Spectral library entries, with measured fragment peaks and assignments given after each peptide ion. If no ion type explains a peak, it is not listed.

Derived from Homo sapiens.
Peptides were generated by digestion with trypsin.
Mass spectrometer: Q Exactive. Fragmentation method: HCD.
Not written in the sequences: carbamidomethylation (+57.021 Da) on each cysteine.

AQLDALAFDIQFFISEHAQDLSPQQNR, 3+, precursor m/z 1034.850
101.072 10 = Q immonium
110.072 11 = H immonium
120.081 18 = F immonium
157.134 8 = internal AL-CO
172.109 5 = a2
175.119 13 = y1
183.077 36 = b2-NH3
185.129 10 = internal AL
187.072 7 = internal DA
200.103 100 = b2
201.124 9 = internal IS
226.119 7 = internal PQ
229.118 12 = internal LD
242.150 12 = internal QL
256.166 5 = internal ALA
289.163 6 = y2
300.156 36 = internal LDA
313.187 13 = b3
334.140 9 = internal AFD
357.177 13 = internal QLD
371.193 24 = internal DALA
410.204 6 = b4-H2O
411.188 18 = b4-NH3
413.240 6 = internal LDAL
428.215 15 = b4
447.225 6 = internal LAFD
482.224 6 = b5-NH3
499.252 14 = b5
504.247 5 = internal FDIQ
595.308 5 = b6-NH3
612.338 7 = b6
642.333 34 = y5
729.366 21 = y6
842.451 25 = y7
885.428 6 = y15^2
957.475 11 = y8
958.967 7 = y16^2
1079.539 8 = y18^2
1085.535 12 = y9
1137.054 8 = y19^2
1156.573 16 = y10
1210.589 12 = y20^2
1246.105 13 = y21^2
1293.635 14 = y11
1509.711 18 = y13
1622.781 5 = y14
1623.795 6 = y14 13C
1769.862 6 = y15
Probability correct: 99%

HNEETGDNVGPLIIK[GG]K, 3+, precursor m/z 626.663
102.056 8 = E immonium
110.072 100 = H immonium
127.087 12 = internal GP-CO
129.103 16 = y1-H2O
130.087 14 = y1-NH3
141.066 23 = internal TG-H2O
147.113 19 = y1
155.082 26 = internal GP
159.077 18 = internal TG
183.150 40 = internal PL-CO
211.145 23 = internal PL
252.110 21 = b2
268.166 24 = internal GPL
271.141 19 = internal NVG
324.229 8 = internal PLI
356.230 11 = internal IK[GG]
371.241 8 = y2-H2O
381.251 9 = internal GPLI
389.252 67 = y2
413.282 37 = y6^2
440.166 8 = b8-H2O^2
498.706 12 = b9^2
502.336 53 = y3
510.195 21 = b4
518.706 8 = b10-NH3^2
593.234 11 = b5-H2O
611.244 12 = b5
615.421 37 = y4
668.265 8 = b6
679.452 9 = internal PLIIK[GG]
728.507 19 = y5
783.293 36 = b7
825.559 42 = y6
879.326 9 = b8-H2O
880.313 8 = b8-NH3
882.580 46 = y7
897.336 65 = b8
996.401 9 = b9
1053.423 9 = b10
Probability correct: 99%

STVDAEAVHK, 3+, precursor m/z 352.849
102.056 46 = E immonium
110.072 94 = H immonium
129.103 59 = y1-H2O
130.087 27 = y1-NH3
147.113 39 = y1
161.093 78 = a2
171.077 16 = b2-H2O
189.087 58 = b2
227.643 13 = y4^2
266.162 59 = y2-H2O
270.145 15 = b3-H2O
283.159 12 = y5-H2O^2
284.172 100 = y2
286.141 13 = internal VDA
308.172 19 = internal AVH
316.115 17 = internal DAE
327.681 14 = y6^2
383.241 20 = y3
385.197 15 = y7^2
387.152 20 = internal DAEA
454.279 41 = y4
565.312 19 = y5-H2O
583.322 28 = y5
654.358 39 = y6
751.377 12 = y7-H2O
769.386 55 = y7
Probability correct: 99%

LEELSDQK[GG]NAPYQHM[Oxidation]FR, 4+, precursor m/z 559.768
101.072 12 = Q immonium
102.056 15 = E immonium
110.072 13 = H immonium
120.081 13 = F immonium
136.076 17 = Y immonium
158.093 7 = y1-NH3
173.129 5 = internal LS-CO
175.119 11 = y1
201.124 8 = internal LS
215.140 100 = a2
225.124 6 = b2-H2O
231.098 9 = internal EE-CO
233.130 9 = internal PY-CO
241.082 7 = internal EE-H2O
243.135 44 = b2
259.093 13 = internal EE
261.124 5 = internal PY
322.189 11 = y2
354.166 5 = b3-H2O
359.161 5 = y5-NH3^2
372.177 12 = b3
405.226 6 = y3-CH4SO
428.226 6 = internal K[GG]NA
465.733 10 = y7-CH4SO^2
469.223 7 = y3
489.221 5 = y7-NH3^2
497.733 39 = y7^2
533.253 8 = y8^2
542.285 11 = y4-CH4SO
590.272 7 = y9^2
606.284 17 = y4
670.345 8 = y5-CH4SO
711.345 8 = y10^2
734.344 10 = y5
766.860 7 = y11-NH3^2
844.404 5 = y13-CH4SO^2
876.401 6 = y13^2
897.408 5 = y6
930.459 14 = y7-CH4SO
994.457 20 = y7
1001.492 6 = y8-CH4SO
Probability correct: 99%

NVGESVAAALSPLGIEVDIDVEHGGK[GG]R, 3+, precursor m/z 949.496
110.072 80 = H immonium
175.119 35 = y1
183.150 18 = internal PL-CO
186.124 100 = a2
201.124 19 = internal LS
211.144 14 = internal PL
214.119 87 = b2
252.110 14 = internal HGG
268.166 24 = internal PLG
271.141 18 = b3
400.184 17 = b4
531.302 31 = y4
568.275 15 = b6-H2O
668.362 31 = y5
797.404 23 = y6
819.417 15 = y14^2
819.921 20 = y14^2 13C
896.475 25 = y7
924.487 72 = y16^2
968.004 27 = y17^2
968.506 35 = y17^2 13C
1011.499 28 = y8
1024.546 19 = y18^2
1124.585 24 = y9
1131.103 14 = y21^2
1239.613 26 = y10
1338.679 20 = y11
1467.724 28 = y12
Probability correct: 99%

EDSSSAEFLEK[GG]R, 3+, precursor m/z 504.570
102.056 37 = a1
120.081 100 = F immonium
175.119 36 = y1
227.067 24 = b2-H2O
288.120 13 = internal SAE
314.099 15 = b3-H2O
417.258 42 = y2
546.301 73 = y3
659.386 49 = y4
806.455 35 = y5
935.497 14 = y6
Probability correct: 99%